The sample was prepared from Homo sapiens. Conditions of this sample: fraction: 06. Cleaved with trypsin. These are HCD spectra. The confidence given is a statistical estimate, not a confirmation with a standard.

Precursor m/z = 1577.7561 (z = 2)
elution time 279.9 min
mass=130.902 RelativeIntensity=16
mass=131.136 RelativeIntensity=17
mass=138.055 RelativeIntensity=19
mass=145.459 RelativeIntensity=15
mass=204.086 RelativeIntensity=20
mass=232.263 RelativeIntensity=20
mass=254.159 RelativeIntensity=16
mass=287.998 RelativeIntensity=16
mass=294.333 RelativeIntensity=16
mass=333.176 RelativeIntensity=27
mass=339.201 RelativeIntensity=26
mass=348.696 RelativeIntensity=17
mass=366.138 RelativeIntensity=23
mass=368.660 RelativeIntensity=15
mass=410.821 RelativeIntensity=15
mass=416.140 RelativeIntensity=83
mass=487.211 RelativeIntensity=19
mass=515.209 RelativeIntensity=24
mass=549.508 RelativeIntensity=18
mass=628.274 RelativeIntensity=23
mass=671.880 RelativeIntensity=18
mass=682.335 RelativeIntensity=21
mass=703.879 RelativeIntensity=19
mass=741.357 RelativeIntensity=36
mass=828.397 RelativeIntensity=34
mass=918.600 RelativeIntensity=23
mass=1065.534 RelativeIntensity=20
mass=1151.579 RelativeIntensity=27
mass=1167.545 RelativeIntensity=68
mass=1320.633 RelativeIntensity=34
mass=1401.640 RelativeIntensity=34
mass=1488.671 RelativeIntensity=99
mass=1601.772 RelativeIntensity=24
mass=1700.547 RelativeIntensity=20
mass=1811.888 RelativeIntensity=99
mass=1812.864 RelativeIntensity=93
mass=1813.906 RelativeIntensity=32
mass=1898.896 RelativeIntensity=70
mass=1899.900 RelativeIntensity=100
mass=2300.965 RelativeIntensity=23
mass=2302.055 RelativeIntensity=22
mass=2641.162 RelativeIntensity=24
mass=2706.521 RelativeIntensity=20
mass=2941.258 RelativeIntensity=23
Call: DANDVPIQC(cam)EISPLISYAGEGLESYVADK at M+1
Estimated probability: 90%
Runners-up: none in contention
Modified residues: carbamidomethylation on C9
Calculated mass: 3152.4860 Da
Share of listed intensity explained: 53%
Residues whose order the peaks leave open: D1-D4, P6-S12, P13-L14, Y17-A18, G19-E23, S24-V26, A27-K29
Fragment assignments:
1899.900	b17-NH3+ M+1
1811.888	y17+
1488.671	y14+
416.140	b4+
1898.896	b17-NH3+
1167.545	y11+
741.357	int(PIQC(cam)EI)
1401.640	y13+
333.176	y3+
339.201	int(PIQ)
515.209	b5+
1601.772	y15+
628.274	int(PIQC(cam)E)
682.335	y6+
487.211	a5+